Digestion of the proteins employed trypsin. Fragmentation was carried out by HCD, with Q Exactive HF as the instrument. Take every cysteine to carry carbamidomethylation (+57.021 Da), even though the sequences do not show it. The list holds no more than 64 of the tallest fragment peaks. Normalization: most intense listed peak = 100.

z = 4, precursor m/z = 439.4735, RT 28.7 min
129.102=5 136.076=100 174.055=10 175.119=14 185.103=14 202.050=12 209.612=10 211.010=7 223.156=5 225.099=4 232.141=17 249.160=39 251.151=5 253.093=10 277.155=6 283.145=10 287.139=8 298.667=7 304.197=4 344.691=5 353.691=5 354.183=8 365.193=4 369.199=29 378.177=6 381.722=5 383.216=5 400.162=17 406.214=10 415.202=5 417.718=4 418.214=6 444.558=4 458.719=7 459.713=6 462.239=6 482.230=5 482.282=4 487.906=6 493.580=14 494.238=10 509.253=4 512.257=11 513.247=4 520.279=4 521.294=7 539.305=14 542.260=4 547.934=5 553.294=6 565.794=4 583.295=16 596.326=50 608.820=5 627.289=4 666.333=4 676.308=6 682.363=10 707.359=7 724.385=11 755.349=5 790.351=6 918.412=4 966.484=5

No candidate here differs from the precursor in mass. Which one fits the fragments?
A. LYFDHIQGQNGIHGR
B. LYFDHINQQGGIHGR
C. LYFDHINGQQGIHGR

Answer: B

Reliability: 0.99
Peak labels:
175.119 → y1
232.141 → y2
369.199 → y3
185.103 → y3++
482.282 → y4
539.305 → y5
596.326 → y6
298.667 → y6++
724.385 → y7
966.484 → y9
608.820 → y11++
406.214 → y11+++
666.333 → y12++
444.558 → y12+++
493.580 → y13+++
547.934 → y14+++
277.155 → b2
676.308 → b5
707.359 → y7-NH3
354.183 → y7-NH3++
418.214 → y8-NH3++
249.160 → a2
223.156 → int HI-CO
225.099 → int DH-CO
251.151 → int HI
253.093 → int DH
365.193 → int HIN
400.162 → int FDH
513.247 → int FDHI
136.076 → immonium Y